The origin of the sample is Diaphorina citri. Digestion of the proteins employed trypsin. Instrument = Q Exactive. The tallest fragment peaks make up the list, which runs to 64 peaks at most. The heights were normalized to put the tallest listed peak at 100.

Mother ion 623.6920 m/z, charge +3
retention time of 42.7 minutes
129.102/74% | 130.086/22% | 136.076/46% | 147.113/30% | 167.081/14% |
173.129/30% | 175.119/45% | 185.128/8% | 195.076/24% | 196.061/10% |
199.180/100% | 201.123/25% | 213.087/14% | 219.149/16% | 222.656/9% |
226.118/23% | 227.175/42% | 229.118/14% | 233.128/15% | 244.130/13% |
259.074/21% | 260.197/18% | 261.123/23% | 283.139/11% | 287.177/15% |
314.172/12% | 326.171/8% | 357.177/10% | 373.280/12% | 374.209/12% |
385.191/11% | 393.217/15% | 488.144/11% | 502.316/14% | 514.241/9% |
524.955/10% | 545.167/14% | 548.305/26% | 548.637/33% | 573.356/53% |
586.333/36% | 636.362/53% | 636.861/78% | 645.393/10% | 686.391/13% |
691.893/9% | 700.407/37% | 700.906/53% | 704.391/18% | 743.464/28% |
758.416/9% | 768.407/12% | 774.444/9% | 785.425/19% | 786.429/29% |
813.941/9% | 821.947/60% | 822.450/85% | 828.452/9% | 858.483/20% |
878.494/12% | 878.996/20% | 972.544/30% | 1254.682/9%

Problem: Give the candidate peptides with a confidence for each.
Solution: ILAGDKPYILPDELRR
Conf.: near certain, 99%

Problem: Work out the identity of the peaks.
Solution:
- 136.076: immonium Y
- 175.119: y1
- 199.180: a2
- 222.656: y3^2
- 227.175: b2
- 287.177: y4^2
- 326.171: internal LPD
- 357.177: internal LAGD
- 374.209: internal PYI
- 393.217: y6^2
- 548.305: y14^3
- 548.637: y14^3 isotope
- 573.356: y4
- 636.362: y10^2
- 636.861: y10^2 isotope
- 691.893: y11-17^2
- 700.407: y11^2
- 700.906: y11^2 isotope
- 768.407: y6-17
- 785.425: y6
- 786.429: y13^2
- 821.947: y14^2
- 822.450: y14^2 isotope
- 858.483: b8
- 878.494: y15^2
- 878.996: y15^2 isotope
- 1254.682: y10-17